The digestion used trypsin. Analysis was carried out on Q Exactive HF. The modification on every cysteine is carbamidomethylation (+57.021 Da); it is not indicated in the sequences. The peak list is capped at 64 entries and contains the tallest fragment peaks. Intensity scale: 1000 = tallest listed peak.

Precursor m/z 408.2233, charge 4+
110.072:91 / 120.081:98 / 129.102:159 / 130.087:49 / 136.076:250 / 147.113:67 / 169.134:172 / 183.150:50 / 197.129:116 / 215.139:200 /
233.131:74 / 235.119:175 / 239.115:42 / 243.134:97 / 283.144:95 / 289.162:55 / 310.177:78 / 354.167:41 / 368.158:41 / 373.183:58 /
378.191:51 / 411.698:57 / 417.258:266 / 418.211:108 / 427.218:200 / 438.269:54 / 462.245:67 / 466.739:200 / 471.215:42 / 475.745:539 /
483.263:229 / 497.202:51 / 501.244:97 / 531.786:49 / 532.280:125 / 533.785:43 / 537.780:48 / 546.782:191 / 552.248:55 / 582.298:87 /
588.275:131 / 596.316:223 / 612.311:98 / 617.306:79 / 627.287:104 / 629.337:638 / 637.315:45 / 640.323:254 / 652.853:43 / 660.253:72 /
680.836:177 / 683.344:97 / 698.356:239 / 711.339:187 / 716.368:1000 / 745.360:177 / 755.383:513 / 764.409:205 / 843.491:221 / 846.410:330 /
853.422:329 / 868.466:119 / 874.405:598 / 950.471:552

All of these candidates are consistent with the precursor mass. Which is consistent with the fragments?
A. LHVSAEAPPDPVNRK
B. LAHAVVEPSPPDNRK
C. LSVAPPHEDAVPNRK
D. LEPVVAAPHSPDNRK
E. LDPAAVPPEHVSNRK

Result: D, LEPVVAAPHSPDNRK.

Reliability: 99%
Annotation: 110.072 immonium H, 129.102 y1-H2O, 130.087 y1-NH3, 147.113 y1, 169.134 internal PV-CO, 197.129 internal PV, 215.139 a2, 235.119 internal PH, 243.134 b2, 417.258 y3, 418.211 y7-H2O²⁺, 427.218 y7²⁺, 438.269 internal PVVAA, 466.739 y8-H2O²⁺, 475.745 y8²⁺, 532.280 y4, 537.780 y10-H2O²⁺, 546.782 y10²⁺, 596.316 y11²⁺, 612.311 y5-NH3, 629.337 y5, 698.356 y6-H2O, 716.368 y6, 853.422 y7